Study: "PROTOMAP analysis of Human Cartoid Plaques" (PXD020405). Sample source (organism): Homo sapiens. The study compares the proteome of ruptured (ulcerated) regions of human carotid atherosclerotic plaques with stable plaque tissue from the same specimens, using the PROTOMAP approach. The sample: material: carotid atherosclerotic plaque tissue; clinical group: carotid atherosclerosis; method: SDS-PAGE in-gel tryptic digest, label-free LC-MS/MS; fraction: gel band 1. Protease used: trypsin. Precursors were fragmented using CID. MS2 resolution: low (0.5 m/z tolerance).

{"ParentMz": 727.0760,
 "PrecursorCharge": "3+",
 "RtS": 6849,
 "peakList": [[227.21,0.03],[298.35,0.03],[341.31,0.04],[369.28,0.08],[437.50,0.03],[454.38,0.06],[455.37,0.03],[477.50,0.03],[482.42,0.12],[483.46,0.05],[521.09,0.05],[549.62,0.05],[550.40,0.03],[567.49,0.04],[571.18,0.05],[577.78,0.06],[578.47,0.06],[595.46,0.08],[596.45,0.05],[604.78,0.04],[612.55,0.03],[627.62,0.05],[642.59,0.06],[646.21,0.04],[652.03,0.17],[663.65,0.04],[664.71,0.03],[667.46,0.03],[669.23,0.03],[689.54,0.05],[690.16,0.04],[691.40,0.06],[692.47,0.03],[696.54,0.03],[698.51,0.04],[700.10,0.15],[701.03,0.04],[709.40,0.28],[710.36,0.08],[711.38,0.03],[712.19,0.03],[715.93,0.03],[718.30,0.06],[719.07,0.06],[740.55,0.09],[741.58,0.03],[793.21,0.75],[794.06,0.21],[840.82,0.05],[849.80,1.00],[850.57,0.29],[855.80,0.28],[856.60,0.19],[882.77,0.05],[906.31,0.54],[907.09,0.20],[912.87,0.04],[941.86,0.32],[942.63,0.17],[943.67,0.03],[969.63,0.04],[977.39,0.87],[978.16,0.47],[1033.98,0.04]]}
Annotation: b2+ (227.21), b3+ (298.35), b4+ (369.28), b5+ (482.42), b5+ isotope (483.46), y10++ (521.09), y11++ (549.62), b6+ (595.46), y19+++ (652.03), y14++ (700.10), y7+ (740.55), y7+ isotope (741.58), y15++ (793.21), y16++ (849.80), y17++ (906.31), y18++ (941.86), y19++ (977.39)
Putative peptide: LLAALLE[Carbamidomethyl]DEGGSGRPLLQAAK
Match confidence: 0.70
Could also be: LLAALLED[Carbamidomethyl]EGGSGRPLLQAAK 0.15
Positional isomers that this scan does not fully resolve.
Protein match: Talin-1 (TLN1, Q9Y490)
Neutral mass: 2178.206 Da